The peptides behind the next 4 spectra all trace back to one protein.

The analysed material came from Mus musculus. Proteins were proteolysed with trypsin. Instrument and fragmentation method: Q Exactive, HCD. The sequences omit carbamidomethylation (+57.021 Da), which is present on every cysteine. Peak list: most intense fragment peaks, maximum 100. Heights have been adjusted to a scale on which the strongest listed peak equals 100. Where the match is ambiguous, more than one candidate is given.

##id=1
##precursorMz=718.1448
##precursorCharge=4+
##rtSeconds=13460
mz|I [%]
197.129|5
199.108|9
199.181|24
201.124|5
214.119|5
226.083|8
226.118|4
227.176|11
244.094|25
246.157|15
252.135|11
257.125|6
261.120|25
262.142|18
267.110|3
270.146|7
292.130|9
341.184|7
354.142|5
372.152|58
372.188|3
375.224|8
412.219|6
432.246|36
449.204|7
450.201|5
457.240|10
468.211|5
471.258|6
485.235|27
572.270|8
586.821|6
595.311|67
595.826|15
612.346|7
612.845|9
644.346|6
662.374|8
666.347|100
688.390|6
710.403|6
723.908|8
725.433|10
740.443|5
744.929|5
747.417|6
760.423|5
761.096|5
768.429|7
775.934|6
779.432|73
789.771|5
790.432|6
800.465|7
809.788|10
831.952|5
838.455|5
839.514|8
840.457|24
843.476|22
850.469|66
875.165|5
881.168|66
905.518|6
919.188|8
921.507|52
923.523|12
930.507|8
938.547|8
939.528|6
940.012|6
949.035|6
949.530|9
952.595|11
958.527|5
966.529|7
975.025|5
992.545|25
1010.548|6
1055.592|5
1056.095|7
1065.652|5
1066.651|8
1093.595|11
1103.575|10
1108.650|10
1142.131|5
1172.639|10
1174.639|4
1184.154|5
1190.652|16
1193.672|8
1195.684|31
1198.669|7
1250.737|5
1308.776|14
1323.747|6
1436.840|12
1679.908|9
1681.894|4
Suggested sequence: DAGQISGLNVLRVINEPTAAALAYGLDK (prob. 99%)
Annotation: 262.14 -> y2, 375.22 -> y3, 432.25 -> y4, 595.31 -> y5, 666.35 -> y6, 779.43 -> y7, 850.47 -> y8, 921.51 -> y9, 992.55 -> y10, 1093.60 -> y11, 1190.65 -> y12, 595.83 -> y12++, 244.09 -> b3, 372.15 -> b4, 485.24 -> b5, 572.27 -> b6, 612.85 -> b12++, 1323.75 -> b13, 662.37 -> b13++, 775.93 -> b15++, 1679.91 -> b16, 840.46 -> b16++, 975.03 -> b19++, 1010.55 -> b20++, 1172.64 -> y12-H2O, 586.82 -> y12-H2O++, 949.04 -> y18-H2O++, 949.53 -> y18-NH3++, 1055.59 -> y20-H2O++, 1184.15 -> y23-H2O++, 226.08 -> b3-H2O, 354.14 -> b4-H2O, 468.21 -> b5-NH3, 710.40 -> b14-NH3++, 831.95 -> b16-NH3++, 930.51 -> b18-H2O++, 457.24 -> a5, 199.11 -> int PT, 201.12 -> int IS, 214.12 -> int NV, 252.14 -> int PTA-H2O, 257.13 -> int AGQ, 270.15 -> int PTA, 292.13 -> int AYG, 341.18 -> int PTAA, 372.19 -> int SGLN, 412.22 -> int PTAAA, 449.20 -> int YGLD, 1056.10 -> y20-H2O++ 13C

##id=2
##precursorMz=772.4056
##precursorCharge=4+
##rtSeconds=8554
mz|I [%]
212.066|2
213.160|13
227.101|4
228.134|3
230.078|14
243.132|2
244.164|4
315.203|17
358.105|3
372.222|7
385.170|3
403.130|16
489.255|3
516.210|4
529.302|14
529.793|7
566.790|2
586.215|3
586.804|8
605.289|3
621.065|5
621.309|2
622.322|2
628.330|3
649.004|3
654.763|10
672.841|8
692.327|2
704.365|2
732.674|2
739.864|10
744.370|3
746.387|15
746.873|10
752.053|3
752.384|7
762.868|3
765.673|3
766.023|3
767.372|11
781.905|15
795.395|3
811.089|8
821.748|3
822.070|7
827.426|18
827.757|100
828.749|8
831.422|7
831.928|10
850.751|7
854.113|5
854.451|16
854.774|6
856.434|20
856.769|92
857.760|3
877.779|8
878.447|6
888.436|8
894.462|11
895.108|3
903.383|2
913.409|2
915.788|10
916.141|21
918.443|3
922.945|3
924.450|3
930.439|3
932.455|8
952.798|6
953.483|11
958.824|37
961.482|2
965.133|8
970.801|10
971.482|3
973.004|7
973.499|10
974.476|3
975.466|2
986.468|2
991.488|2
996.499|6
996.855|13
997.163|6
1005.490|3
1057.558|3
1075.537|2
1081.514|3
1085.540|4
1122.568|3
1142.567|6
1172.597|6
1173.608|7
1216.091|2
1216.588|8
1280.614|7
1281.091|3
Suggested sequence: VLENAEGARTTPSVVAFTADGERLVGMPAK (prob. 99%)
Annotation: 315.20 -> y3, 1057.56 -> y10, 529.30 -> y10++, 1172.60 -> y11, 586.80 -> y11++, 622.32 -> y12++, 672.84 -> y13++, 746.39 -> y14++, 781.91 -> y15++, 831.42 -> y16++, 973.00 -> y19++, 649.00 -> y19+++, 811.09 -> y24+++, 854.11 -> y25+++, 877.78 -> y26+++, 915.79 -> y27+++, 958.82 -> y28+++, 996.50 -> y29+++, 213.16 -> b2, 1142.57 -> b11, 704.37 -> b14-H2O++, 831.93 -> y16++ 13C, 973.50 -> y19++ 13C, 1173.61 -> y11 13C

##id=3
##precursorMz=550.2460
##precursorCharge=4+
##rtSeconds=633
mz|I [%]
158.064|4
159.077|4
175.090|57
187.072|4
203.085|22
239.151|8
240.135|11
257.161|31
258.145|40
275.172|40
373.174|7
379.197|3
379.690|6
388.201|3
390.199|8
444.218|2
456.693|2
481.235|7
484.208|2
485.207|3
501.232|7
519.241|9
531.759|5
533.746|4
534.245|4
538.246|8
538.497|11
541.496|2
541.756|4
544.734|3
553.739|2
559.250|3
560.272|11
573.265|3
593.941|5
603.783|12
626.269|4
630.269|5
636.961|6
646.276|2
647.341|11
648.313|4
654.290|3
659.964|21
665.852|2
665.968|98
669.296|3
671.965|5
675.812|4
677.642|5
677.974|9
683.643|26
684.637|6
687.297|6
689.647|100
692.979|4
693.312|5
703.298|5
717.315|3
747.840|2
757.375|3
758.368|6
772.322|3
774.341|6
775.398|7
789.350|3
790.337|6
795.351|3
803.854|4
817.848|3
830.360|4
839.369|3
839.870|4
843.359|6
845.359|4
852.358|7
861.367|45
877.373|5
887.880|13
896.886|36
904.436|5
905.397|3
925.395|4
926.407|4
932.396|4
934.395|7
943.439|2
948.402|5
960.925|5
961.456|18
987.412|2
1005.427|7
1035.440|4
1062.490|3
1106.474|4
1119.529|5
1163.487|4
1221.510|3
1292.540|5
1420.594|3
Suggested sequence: MASEREGSGSSGTGEQKEDQK (prob. 99%)
Annotation: 275.17 -> y2, 390.20 -> y3, 519.24 -> y4, 647.34 -> y5, 775.40 -> y6, 388.20 -> y6++, 904.44 -> y7, 961.46 -> y8, 481.24 -> y8++, 531.76 -> y9++, 1119.53 -> y10, 560.27 -> y10++, 603.78 -> y11++, 675.81 -> y13++, 747.84 -> y15++, 593.94 -> y17+++, 636.96 -> y18+++, 665.97 -> y19+++, 689.65 -> y20+++, 203.09 -> b2, 257.16 -> y2-H2O, 258.15 -> y2-NH3, 373.17 -> y3-NH3, 501.23 -> y4-H2O, 757.38 -> y6-H2O, 758.37 -> y6-NH3, 379.20 -> y6-H2O++, 379.69 -> y6-NH3++, 943.44 -> y8-H2O, 803.85 -> y16-NH3++, 175.09 -> a2, 159.08 -> int AS, 187.07 -> int EG, 444.22 -> int ASER

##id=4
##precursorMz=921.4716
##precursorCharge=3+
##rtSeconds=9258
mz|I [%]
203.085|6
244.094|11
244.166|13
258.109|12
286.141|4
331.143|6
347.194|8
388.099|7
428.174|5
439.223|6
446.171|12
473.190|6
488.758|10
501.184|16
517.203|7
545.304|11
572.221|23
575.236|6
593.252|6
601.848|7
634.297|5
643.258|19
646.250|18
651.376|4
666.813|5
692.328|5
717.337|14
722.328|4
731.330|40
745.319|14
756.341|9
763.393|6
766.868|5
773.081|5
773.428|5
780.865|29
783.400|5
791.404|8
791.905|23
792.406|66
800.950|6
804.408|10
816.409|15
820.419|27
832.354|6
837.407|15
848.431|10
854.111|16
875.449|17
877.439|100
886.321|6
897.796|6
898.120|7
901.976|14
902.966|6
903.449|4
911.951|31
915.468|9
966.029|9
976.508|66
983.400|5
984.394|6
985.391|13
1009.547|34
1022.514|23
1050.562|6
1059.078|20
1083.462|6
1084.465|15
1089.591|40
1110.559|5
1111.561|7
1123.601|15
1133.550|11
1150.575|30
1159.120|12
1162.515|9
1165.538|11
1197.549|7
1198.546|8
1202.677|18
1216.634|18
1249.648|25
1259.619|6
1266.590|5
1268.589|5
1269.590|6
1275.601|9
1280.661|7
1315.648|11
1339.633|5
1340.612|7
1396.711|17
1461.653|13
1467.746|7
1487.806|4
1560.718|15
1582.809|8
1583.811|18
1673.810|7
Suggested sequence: AMQDAEVSKSDIGEVILVGGMTRMPK (prob. 99%)
Annotation: 244.17 -> y2, 763.39 -> y6, 820.42 -> y7, 877.44 -> y8, 439.22 -> y8++, 976.51 -> y9, 488.76 -> y9++, 1089.59 -> y10, 545.30 -> y10++, 1202.68 -> y11, 651.38 -> y12++, 1487.81 -> y14, 800.95 -> y15++, 901.98 -> y17++, 966.03 -> y18++, 1009.55 -> y19++, 1059.08 -> y20++, 1123.60 -> y21++, 1159.12 -> y22++, 1216.63 -> y23++, 1280.66 -> y24++, 854.11 -> y24+++, 203.09 -> b2, 331.14 -> b3, 446.17 -> b4, 517.20 -> b5, 646.25 -> b6, 745.32 -> b7, 832.35 -> b8, 1162.52 -> b11, 1275.60 -> b12, 666.81 -> b13++, 1461.65 -> b14, 731.33 -> b14++, 1560.72 -> b15, 780.87 -> b15++, 1673.81 -> b16, 837.41 -> b16++, 1050.56 -> y20-NH3++, 722.33 -> b14-H2O++, 915.47 -> precursor-H2O+++, 244.09 -> int QD, 286.14 -> int DIG

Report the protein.
Stress-70 protein, mitochondrial (Hspa9, P38647).

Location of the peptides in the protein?
VLENAEGARTTPSVVAFTADGERLVGMPAK (77-106), DAGQISGLNVLRVINEPTAAALAYGLDK (207-234), AMQDAEVSKSDIGEVILVGGMTRMPK (369-394), MASEREGSGSSGTGEQKEDQK (655-675).

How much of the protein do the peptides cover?
Coverage 15% (105/679 residues).